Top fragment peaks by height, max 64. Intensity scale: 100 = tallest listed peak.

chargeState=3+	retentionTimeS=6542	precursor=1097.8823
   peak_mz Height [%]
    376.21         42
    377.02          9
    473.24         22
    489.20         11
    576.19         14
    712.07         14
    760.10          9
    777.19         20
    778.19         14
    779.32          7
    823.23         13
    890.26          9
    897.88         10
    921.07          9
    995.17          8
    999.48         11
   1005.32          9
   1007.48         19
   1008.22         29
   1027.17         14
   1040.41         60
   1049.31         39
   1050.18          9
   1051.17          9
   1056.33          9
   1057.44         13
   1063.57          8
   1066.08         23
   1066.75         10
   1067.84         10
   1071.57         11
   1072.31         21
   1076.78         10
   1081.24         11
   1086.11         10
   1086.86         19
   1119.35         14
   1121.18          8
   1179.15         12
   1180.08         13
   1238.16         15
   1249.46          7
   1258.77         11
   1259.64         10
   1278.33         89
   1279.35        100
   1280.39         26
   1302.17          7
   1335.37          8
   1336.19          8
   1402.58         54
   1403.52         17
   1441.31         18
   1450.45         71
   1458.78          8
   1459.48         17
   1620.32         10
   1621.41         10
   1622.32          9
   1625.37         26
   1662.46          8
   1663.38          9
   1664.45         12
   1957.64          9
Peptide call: [TMT6plex]-LAEGSAYEEVPTSVMYSENDISNSIK[TMT6plex], 99%
Modifications: a TMT 6/10/11-plex tag on the N-terminus and a TMT 6/10/11-plex tag on K26 | Calculated mass: 3290.6270 Da | Precursor error: -0.6 ppm | Backbone bonds with an ion: 11 of 25 | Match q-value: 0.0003
Ion assignments: 376.21 = y1 | 377.02 = y1 13C | 489.20 = y2 | 576.19 = y3 | 777.19 = y5 | 890.26 = y6 | 1005.32 = y7 | 1007.48 = y16++ | 1057.44 = y17++ | 1086.86 = b18++ | 1119.35 = y8 | 1121.18 = y18++ | 1278.33 = b10 | 1335.37 = y10 | 1336.19 = y10 13C | 1402.58 = b24++ | 1458.78 = b25++

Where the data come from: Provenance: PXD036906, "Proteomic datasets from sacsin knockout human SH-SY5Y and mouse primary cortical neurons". The sample comes from Mus musculus. Protein cleavage by trypsin. Fragmentation was carried out by CID. Fragment masses are of low resolution, good to about 0.5 m/z.